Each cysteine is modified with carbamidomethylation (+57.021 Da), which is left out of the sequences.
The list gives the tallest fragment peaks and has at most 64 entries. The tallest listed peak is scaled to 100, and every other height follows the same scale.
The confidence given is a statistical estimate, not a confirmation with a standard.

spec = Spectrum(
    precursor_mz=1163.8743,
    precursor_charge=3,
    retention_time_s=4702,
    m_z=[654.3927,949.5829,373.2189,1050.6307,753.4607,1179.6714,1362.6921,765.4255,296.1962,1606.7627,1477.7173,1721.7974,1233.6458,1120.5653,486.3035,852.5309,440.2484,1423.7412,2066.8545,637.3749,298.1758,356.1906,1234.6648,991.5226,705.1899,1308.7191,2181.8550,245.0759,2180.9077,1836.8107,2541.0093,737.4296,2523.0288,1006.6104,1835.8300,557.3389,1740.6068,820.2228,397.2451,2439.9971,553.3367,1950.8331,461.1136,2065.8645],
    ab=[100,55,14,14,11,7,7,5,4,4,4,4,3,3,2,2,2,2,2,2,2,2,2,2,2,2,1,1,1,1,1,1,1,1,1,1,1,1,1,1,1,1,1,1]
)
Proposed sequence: SVASLLGHPEELEDEDDDDDEETPVVPALPTR
Reliability: very high, 99%
Alternative assignments: none close
Modifications: none | Molecular formula: C147H229N37O61 | Theoretical neutral mass: 3488.5955 Da | Explained intensity: 95% | Backbone bonds with an ion: 20 of 31 | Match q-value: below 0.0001 | Order not shown by the fragments: S1-H8, P9-E10, P30-R32
Annotation:
y3: 373.2189
y4: 486.3035
y5: 557.3389
y6: 654.3927
y7: 753.4607
y8: 852.5309
y9: 949.5829
y10: 1050.6307
y11: 1179.6714
y12: 1308.7191
y13: 1423.7412
b8: 765.4255
b10: 991.5226
b11: 1120.5653
b12: 1233.6458
b13: 1362.6921
b14: 1477.7173
b15: 1606.7627
b16: 1721.7974
b17: 1836.8107
b19: 2066.8545
b22: 2439.9971
b23: 2541.0093
y3-17: 356.1906
b5-18: 440.2484
b6-18: 553.3367
b23-18: 2523.0288
a8: 737.4296
ED internal: 245.0759
PVV internal: 296.1962
TPV internal: 298.1758
TPVV internal: 397.2451
DDDD internal: 461.1136

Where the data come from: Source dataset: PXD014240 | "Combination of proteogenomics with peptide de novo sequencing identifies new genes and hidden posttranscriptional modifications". Sampled organism(s): Sordaria macrospora. Recorded for this sample: strain: R19027 (wild type); genotype: wild type; genome: PRJNA391581; material: mycelium; time: 7 days; medium: BMM liquid medium; method: trypsin digestion, pH 8. Proteolytic enzyme: trypsin.